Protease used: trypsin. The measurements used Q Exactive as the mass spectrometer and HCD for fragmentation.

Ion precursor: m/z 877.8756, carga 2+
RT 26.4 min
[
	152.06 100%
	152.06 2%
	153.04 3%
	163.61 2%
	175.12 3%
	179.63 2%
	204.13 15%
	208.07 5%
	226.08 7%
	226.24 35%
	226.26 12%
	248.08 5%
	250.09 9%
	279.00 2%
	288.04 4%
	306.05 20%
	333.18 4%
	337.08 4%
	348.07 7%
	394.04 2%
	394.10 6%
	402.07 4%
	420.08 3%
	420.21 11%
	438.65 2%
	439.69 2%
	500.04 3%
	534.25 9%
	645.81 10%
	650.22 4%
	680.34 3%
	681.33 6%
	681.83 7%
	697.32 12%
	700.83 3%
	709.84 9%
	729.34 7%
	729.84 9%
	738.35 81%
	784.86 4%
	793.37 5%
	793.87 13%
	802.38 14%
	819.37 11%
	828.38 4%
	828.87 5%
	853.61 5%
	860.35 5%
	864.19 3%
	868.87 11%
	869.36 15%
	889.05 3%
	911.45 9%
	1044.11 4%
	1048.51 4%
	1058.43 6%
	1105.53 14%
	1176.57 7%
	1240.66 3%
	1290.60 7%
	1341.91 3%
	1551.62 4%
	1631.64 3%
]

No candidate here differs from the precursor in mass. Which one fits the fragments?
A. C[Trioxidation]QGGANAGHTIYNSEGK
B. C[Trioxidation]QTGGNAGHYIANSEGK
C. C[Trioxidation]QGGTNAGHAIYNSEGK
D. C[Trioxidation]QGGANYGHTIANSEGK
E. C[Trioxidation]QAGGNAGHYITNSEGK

A, namely C[Trioxidation]QGGANAGHTIYNSEGK. Matched b and y ions stand at 20 for A, 7 for B, 13 for C, 14 for D and 14 for E.

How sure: 0.90
Peak labels: y15^2 738.35, precursor-NH3^2 869.36, y2 204.13, y16^2 802.38, y10 1105.53, y16-NH3^2 793.87, y6 697.32, precursor-H2O^2 868.87, y4 420.21, y12^2 645.81, y15-NH3^2 729.84, y5 534.25, y14^2 709.84, y8 911.45, y15-H2O^2 729.34, y11 1176.57, y12 1290.60, y13^2 13C 681.83, y13^2 681.33, b11 1058.43, b4 394.10, y7-NH3 793.37, y9 1048.51, y3 333.18, b3 337.08, b7 650.22, b15 1551.62, y14-H2O^2 700.83